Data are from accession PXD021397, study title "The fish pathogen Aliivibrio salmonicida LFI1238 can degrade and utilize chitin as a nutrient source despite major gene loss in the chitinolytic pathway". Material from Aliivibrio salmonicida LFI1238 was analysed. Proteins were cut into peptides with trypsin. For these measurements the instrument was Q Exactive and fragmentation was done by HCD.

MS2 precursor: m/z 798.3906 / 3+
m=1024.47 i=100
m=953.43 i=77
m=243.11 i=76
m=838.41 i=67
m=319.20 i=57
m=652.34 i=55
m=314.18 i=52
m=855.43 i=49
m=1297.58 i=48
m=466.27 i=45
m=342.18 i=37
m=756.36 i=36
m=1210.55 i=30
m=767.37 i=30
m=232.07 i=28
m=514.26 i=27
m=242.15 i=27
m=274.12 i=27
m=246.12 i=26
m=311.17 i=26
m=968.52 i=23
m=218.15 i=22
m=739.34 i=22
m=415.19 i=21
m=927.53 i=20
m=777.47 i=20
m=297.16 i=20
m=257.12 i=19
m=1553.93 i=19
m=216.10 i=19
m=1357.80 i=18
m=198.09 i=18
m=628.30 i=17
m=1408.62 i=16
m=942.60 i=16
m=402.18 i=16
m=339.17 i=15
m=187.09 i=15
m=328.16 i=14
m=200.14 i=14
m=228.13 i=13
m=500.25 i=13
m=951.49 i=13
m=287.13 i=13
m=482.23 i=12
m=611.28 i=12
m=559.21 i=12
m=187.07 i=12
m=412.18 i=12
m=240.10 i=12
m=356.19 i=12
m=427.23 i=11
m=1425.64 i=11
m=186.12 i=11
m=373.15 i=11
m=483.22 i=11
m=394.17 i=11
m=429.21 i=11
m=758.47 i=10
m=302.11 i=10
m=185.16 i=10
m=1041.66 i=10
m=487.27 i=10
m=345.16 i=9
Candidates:
1. AGNVSAQQVIQSWADADWFTAK (0.99)
Calculated mass: 2392.1448 Da; Precursor mass error: +2.2 ppm; Share of listed intensity explained: 79%; Backbone bonds with an ion: 18 of 21; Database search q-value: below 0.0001; Species: Aliivibrio salmonicida; Neutral mass: 2392.150 Da
Fragment matches: y2+ = 218.15, y3+ = 319.20, y4+ = 466.27, y5+ = 652.34, y6+ = 767.37, y7+ = 838.41, y8+ = 953.43, y9+ = 1024.47, y10+ = 1210.55, y11+ = 1297.58, y12+ = 1425.64, b3+ = 243.11, b4+ = 342.18, b5+ = 429.21, b6+ = 500.25, b7+ = 628.30, b8+ = 756.36, b9+ = 855.43, b10+ = 968.52, y2-H2O+ = 200.14, y12-NH3+ = 1408.62, b5-NH3+ = 412.18, b6-H2O+ = 482.23, b6-NH3+ = 483.22, b7-NH3+ = 611.28, b8-NH3+ = 739.34, b10-NH3+ = 951.49, a4+ = 314.18, internal AD = 187.07, internal QS-H2O = 198.09, internal QS = 216.10, internal QV = 228.13, internal IQ = 242.15, internal SW-CO = 246.12, internal QQ = 257.12, internal SW = 274.12, internal SAQ = 287.13, internal DW = 302.11, internal AQQ = 328.16, internal SWA = 345.16, internal QQV = 356.19, internal QSW = 402.18, internal SAQQ = 415.19, internal AQQV = 427.23